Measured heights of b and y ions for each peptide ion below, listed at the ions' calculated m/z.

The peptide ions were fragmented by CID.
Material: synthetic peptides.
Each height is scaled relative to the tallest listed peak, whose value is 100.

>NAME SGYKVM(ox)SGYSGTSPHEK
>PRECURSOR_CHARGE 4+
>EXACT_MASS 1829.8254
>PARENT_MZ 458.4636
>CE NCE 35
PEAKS
145.061; 5 [b2]
255.637; 2 [y4^2]
276.155; 1 [y2]
299.153; 2 [y5^2]
308.124; 2 [b3]
335.826; 1 [y9^3]
341.665; 5 [b6^2]
349.677; 2 [y6^2]
378.188; 5 [y7^2]
385.181; 2 [b7^2]
413.214; 8 [y3]
413.692; 3 [b8^2]
421.704; 12 [y8^2]
432.856; 3 [y12^3]
436.219; 2 [b4]
495.223; 3 [b9^2]
503.235; 12 [y9^2]
508.577; 10 [y14^3]
510.267; 9 [y4]
531.746; 4 [y10^2]
535.287; 4 [b5]
538.740; 2 [b10^2]
562.931; 100 [y15^3]
567.250; 2 [b11^2]
575.262; 18 [y11^2]
581.938; 31 [y16^3]
597.299; 5 [y5]
648.780; 1 [y12^2]
682.323; 1 [b6]
698.347; 4 [y6]
755.368; 3 [y7]
769.355; 1 [b7]
826.376; 2 [b8]
842.400; 2 [y8]

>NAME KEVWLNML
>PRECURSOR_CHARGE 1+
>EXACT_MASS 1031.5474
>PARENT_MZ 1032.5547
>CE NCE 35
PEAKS
357.213; 3 [b3]
377.185; 2 [y3]
490.269; 2 [y4]
543.293; 12 [b4]
656.377; 44 [b5]
676.349; 11 [y5]
770.420; 23 [b6]
775.417; 3 [y6]
901.460; 100 [b7]
904.460; 3 [y7]

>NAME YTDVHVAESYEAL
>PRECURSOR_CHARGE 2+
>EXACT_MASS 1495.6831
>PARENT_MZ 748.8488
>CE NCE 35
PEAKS
265.118; 1 [b2]
332.182; 3 [y3]
380.145; 5 [b3]
495.245; 4 [y4]
582.277; 7 [y5]
583.262; 7 [b10^2]
616.273; 7 [b5]
647.783; 36 [b11^2]
667.317; 2 [y12^2]
683.302; 100 [b12^2]
711.320; 11 [y6]
715.341; 10 [b6]
782.357; 5 [y7]
786.378; 11 [b7]
881.425; 2 [y8]
915.421; 24 [b8]
1002.453; 11 [b9]
1018.484; 2 [y9]
1117.552; 2 [y10]
1165.516; 12 [b10]
1232.579; 2 [y11]
1294.559; 21 [b11]
1365.596; 2 [b12]